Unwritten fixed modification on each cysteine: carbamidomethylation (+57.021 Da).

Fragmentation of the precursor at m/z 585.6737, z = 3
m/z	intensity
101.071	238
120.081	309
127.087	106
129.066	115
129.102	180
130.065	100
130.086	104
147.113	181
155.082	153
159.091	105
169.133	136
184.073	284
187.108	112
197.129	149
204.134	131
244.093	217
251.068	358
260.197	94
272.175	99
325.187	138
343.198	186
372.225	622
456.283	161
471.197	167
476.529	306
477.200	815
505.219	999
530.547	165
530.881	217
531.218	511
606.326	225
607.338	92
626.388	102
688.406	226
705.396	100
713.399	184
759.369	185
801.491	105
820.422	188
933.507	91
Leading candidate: ITQIIGPVLDVSFPAGK
Confidence in the match: firm
Mods: none | Calculated mass: 1753.9978 Da | Precursor error: +0.8 ppm | Intensity explained: 36% | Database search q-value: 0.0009 | Protein: ATP synthase subunit beta, chloroplastic (atpB, P32978) | Protein's organism: Chlorella vulgaris | Observed mass: 1753.999 Da | Residues whose order the peaks leave open: I1-Q3, I5-G6, P7-V8, S12-F13, P14-A15
Ions assigned: 101.07 Imm-Q, 120.08 Imm-F, 129.10 y1-18, 130.09 y1-17, 147.11 y1, 187.11 y2-17, 197.13 b2-18, 204.13 y2, 325.19 b3-18, 343.20 b3, 372.23 y4, 456.28 b4, 606.33 y6, 626.39 b6, 705.40 y7, 820.42 y8, 933.51 y9

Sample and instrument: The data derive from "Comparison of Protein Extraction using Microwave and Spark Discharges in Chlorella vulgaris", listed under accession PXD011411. Organism: Chlorella vulgaris. Recorded for this sample: material: whole cells; treatment: spark discharge; extract: pellet; time: directly processed. Digestion protease: trypsin. Instrument used: Q Exactive. Fragmentation used: HCD.